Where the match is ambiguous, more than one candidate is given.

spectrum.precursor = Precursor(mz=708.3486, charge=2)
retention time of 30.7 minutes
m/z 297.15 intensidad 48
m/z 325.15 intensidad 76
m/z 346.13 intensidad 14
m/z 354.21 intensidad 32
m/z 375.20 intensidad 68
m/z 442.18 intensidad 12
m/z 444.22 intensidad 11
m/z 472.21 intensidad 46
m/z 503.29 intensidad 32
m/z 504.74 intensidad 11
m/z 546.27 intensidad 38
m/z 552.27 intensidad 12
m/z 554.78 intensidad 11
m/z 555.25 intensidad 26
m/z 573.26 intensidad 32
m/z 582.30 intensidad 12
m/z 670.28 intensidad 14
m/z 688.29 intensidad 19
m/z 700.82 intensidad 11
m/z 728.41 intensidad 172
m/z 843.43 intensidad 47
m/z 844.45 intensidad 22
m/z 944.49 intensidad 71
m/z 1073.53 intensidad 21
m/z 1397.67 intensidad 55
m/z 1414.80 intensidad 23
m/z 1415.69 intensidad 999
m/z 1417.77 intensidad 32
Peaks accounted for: {"p": 1415.69, "y6": 728.41, "b3": 325.15, "y8": 944.49, "y3": 375.20, "a3": 297.15, "y7": 843.43, "b4": 472.21, "y9^2+": 546.27, "b5": 573.26, "int. PQK": 354.21, "y4": 503.29, "b5-H2O": 555.25, "y9-H2O": 1073.53, "b6": 688.29, "b6-H2O": 670.28, "int. PQKPM": 582.30, "a4": 444.22}
Call: [Gln->pyro-Glu]-QNVFTDPQKPMK (99%)
PTMs: cyclisation to pyroglutamate on the N-terminus | Calculated mass: 1414.6915 Da | Share of listed intensity explained: 90% | Measured neutral mass: 1414.683 Da

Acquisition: The proteins had been digested by trypsin.